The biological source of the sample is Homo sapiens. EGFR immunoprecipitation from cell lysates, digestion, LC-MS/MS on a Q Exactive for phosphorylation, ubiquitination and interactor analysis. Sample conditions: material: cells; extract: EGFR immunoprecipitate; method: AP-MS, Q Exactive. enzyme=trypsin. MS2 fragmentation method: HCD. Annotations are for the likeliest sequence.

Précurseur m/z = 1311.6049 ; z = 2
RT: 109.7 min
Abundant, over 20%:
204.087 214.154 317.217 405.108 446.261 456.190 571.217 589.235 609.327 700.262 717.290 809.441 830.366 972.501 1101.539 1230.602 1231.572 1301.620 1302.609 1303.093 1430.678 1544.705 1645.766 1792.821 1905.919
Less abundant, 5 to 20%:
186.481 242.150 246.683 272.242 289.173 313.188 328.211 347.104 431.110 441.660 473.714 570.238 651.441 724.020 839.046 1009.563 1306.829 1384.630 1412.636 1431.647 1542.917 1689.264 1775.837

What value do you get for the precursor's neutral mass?
The m/z less the proton mass (1.00728), all multiplied by 2, is 2621.195 Da.

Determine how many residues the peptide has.
A total of 22 residues.

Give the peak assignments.
- 317.22: y3 +AVK
- 446.26: y4 +E
- 609.33: y5 +Y
- 809.44: y7 +SL
- 972.50: y8 +Y
- 1101.54: y9 +E
- 1230.60: y10 +E
- 1301.62: y11 +A
- 1430.68: y12 +E
- 1544.71: y13 +N
- 1645.77: y14 +T
- 1792.82: y15 +F
- 1905.92: y16 +L
- 242.15: b2 +QI
- 313.19: b3 +A
- 717.29: b6 +C[Carbamidomethyl]DE
- 830.37: b7 +L
- 1412.64: y12-H2O
- 456.19: b4-NH3
- 570.24: b5-H2O
- 571.22: b5-NH3
- 700.26: b6-NH3
- 214.15: a2
- 1302.61: p-H2O++
- 1303.09: p-NH3++
- 347.10: internal AC[Carbamidomethyl]D
- 405.11: internal C[Carbamidomethyl]DE

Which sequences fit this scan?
{"QIAC[Carbamidomethyl]DELFTNEAEEYSLYEAVK": 0.99}

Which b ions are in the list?
b2, b3, b6 and b7.

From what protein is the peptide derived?
Ubiquitin thioesterase otulin (OTULIN, Q96BN8), residues 212 to 233.

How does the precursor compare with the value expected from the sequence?
We calculate m/z 1311.5994, so the error is +4.2 ppm.